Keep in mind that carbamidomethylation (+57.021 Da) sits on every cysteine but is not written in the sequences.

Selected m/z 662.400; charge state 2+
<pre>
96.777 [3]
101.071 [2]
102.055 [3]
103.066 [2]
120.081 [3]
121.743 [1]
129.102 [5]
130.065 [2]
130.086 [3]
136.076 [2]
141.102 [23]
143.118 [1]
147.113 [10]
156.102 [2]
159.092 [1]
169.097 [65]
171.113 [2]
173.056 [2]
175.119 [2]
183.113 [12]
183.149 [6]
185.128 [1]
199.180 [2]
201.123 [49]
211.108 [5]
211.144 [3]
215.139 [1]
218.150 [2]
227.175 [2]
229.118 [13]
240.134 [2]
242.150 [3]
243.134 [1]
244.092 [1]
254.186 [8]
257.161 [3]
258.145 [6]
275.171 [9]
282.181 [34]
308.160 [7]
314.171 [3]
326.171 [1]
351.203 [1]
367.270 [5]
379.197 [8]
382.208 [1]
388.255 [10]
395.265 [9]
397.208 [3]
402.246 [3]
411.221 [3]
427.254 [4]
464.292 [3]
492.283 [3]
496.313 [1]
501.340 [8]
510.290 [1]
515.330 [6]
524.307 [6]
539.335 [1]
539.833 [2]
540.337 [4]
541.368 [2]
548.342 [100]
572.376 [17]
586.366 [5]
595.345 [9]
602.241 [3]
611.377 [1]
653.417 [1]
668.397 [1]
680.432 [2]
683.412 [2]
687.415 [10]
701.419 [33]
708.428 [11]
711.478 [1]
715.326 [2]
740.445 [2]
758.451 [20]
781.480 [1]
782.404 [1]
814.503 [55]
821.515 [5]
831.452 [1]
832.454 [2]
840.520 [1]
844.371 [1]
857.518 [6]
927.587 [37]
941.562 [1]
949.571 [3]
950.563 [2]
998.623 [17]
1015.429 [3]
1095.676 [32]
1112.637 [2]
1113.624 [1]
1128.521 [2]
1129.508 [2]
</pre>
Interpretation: EVPAILEALLQK [99%]
Molecular formula: C61H106N14O18 | Calculated monoisotopic mass: 1322.7810 Da | Share of listed intensity explained: 78% | Bonds covered: 10 of 11 | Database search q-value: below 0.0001 | Residues the ladder does not order: E1-V2
Interpreted peaks: immonium Q 101.071, a1 102.055, y1-18 129.102, y1-17 130.086, int(PA-28) 141.102, y1 147.113, int(PA) 169.097, int(AI) 185.128, int(IL-28) 199.180, a2 201.123, b2-18 211.108, int(LE-28) 215.139, int(IL) 227.175, b2 229.118, int(LQ) 242.150, int(LE) 243.134, y2-18 257.161, y2-17 258.145, y2 275.171, int(PAI) 282.181, b3-18 308.160, int(LEA) 314.171, b3 326.171, b4-18 379.197, y3 388.255, int(PAIL) 395.265, b4 397.208, int(AILE) 427.254, y8^2 464.292, b5-18 492.283, y4 501.340, b5 510.290, int(PAILE) 524.307, y10-18^2 539.335, y10-17^2 539.833, y10^2 548.342, y5 572.376, int(PAILEA) 595.345, y6-18 683.412, y6 701.419, y7 814.503, y8 927.587, y9 998.623, y10 1095.676

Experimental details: Protein cleavage by trypsin. Instrument: Q Exactive; fragmentation: HCD.